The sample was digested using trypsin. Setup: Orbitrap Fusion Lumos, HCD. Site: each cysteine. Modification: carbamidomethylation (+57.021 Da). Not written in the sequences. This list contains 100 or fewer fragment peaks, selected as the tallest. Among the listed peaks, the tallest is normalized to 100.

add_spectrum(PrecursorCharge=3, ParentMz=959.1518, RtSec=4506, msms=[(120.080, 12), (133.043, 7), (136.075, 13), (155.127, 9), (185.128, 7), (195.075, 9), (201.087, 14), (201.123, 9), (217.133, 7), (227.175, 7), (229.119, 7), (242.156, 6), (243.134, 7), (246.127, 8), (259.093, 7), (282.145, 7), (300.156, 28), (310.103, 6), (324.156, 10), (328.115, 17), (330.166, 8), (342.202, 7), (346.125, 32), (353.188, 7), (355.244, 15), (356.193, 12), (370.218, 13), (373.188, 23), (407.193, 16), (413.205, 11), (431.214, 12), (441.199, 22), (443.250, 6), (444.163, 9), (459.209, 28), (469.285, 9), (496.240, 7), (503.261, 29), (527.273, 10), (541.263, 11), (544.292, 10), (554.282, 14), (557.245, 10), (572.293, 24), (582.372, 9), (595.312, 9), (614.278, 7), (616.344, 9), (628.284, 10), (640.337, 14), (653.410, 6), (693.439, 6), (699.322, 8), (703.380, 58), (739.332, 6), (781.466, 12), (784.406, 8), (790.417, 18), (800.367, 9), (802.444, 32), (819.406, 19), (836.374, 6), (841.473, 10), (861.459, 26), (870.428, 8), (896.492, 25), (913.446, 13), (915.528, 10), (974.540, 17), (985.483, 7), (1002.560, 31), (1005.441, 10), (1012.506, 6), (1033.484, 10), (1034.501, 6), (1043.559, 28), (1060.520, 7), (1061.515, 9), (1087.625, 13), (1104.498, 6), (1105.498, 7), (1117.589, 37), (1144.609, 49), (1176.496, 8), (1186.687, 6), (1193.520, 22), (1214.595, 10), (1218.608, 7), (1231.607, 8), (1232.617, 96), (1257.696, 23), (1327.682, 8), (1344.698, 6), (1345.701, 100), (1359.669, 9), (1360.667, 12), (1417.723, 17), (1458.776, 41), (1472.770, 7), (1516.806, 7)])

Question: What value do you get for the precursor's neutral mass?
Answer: It comes to 2874.434 Da, via (m/z − 1.00728) × 3.

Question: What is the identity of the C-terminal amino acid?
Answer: Lysine, written K.

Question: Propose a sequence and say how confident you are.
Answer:
#1 EAVFPFQPGSVAEVCITFDQANLTVK[+8.0142] (99%)

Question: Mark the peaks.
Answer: 120.080: F immonium, 133.043: C(cam) immonium, 155.127: y1, 201.087: b2, 282.145: b3-H2O, 300.156: b3, 355.244: y3, 582.372: y5, 653.410: y6, 781.466: y7, 819.406: b7, 896.492: y8, 1043.559: y9, 1060.520: b10, 1061.515: b10 M+1, 1144.609: y10, 1257.696: y11, 1359.669: b13, 1360.667: b13 M+1, 1417.723: y12, 1516.806: y13

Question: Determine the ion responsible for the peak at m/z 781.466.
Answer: For m/z 781.466, the assignment is y7: the last 7 residues (QANLTVK), charge 1+.

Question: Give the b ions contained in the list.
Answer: b2, b3, b7, b10 and b13.

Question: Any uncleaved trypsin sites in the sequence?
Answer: There are none.

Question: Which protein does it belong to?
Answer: Galectin-1 (LGALS1, P09382), residues 75 to 100.